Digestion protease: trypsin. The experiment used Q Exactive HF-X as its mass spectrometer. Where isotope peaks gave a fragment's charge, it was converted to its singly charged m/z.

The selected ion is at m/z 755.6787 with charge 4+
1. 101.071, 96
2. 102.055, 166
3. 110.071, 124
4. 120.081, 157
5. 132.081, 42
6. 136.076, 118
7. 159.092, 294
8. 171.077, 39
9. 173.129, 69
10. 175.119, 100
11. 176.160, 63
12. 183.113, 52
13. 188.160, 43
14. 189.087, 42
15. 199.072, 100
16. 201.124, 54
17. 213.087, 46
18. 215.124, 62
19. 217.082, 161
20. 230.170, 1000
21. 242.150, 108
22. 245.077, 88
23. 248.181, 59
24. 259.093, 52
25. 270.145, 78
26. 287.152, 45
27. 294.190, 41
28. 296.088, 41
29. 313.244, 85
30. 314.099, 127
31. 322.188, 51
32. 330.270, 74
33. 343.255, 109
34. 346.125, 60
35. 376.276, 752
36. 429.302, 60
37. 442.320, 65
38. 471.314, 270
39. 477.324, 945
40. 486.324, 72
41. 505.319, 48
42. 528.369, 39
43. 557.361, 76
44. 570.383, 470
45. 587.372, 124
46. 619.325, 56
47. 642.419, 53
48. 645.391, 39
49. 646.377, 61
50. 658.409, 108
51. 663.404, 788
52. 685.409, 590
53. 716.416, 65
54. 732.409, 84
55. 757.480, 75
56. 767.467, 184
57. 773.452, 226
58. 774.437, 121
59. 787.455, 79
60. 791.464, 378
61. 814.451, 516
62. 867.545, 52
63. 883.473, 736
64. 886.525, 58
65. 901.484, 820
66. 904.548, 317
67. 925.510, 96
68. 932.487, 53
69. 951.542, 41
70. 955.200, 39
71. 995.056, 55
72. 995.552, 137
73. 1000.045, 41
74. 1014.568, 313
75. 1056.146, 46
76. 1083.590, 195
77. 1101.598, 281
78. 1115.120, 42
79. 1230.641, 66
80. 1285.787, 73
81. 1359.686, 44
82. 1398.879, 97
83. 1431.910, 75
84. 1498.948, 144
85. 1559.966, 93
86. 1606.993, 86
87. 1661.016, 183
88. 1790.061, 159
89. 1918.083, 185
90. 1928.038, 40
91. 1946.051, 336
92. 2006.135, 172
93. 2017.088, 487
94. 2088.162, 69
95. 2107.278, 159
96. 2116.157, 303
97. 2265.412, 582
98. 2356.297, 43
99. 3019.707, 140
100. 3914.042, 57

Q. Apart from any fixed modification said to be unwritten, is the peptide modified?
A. Yes. On the peptide: a TMT 6/10/11-plex tag on the N-terminus, a TMT 6/10/11-plex tag on K14 and a TMT 6/10/11-plex tag on K21.

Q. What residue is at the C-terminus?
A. Lysine, i.e. K.

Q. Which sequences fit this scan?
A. [TMT6plex]-LGAVDESLSEETQK[TMT6plex]AVLQWTK[TMT6plex]
Confidence in the match: very high, 99%

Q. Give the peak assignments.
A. 376.276 y1, 477.324 y2, 663.404 y3, 791.464 y4, 904.548 y5, 1431.910 y8, 1559.966 y9, 1661.016 y10, 1790.061 y11, 2006.135 y13, 343.255 b1, 471.314 b3, 570.383 b4, 685.409 b5, 814.451 b6, 901.484 b7, 1014.568 b8, 1101.598 b9, 1230.641 b10, 1359.686 b11, 1946.051 b14, 2017.088 b15, 2116.157 b16, 1115.120 b17++, 645.391 y3-H2O, 646.377 y3-NH3, 773.452 y4-H2O, 774.437 y4-NH3, 951.542 y12-NH3++, 995.056 y13-NH3++, 883.473 b7-H2O, 1083.590 b9-H2O, 1928.038 b14-H2O, 1000.045 b15-H2O++, 2088.162 a16, 3019.707 precursor, 173.129 int. SL-CO, 183.113 int. SL-H2O, 189.087 int. ES-CO, 199.072 int. ES-H2O, 201.124 int. SL, 217.082 int. ES, 242.150 int. LQ, 245.077 int. DE, 259.093 int. EE, 346.125 int. SEE, 429.302 int. K[TMT6plex]A, 486.324 int. QK[TMT6plex], 528.369 int. K[TMT6plex]AV, 557.361 int. QK[TMT6plex]A, 587.372 int. TQK[TMT6plex], 658.409 int. TQK[TMT6plex]A, 716.416 int. ETQK[TMT6plex], 101.071 imm. Q, 102.055 imm. E, 159.092 imm. W, 230.170 intact tag

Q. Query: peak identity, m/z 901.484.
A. What appears at m/z 901.484 is b7, namely the first 7 residues (LGAVDES), charge 1+.

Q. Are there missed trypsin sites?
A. 1, located after K14.

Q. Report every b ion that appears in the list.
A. b1, b3, b4, b5, b6, b7, b8, b9, b10, b11, b14, b15, b16 and b17.

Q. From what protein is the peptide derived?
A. ERO1-like protein alpha (ERO1A, Q96HE7), residues 137 to 157.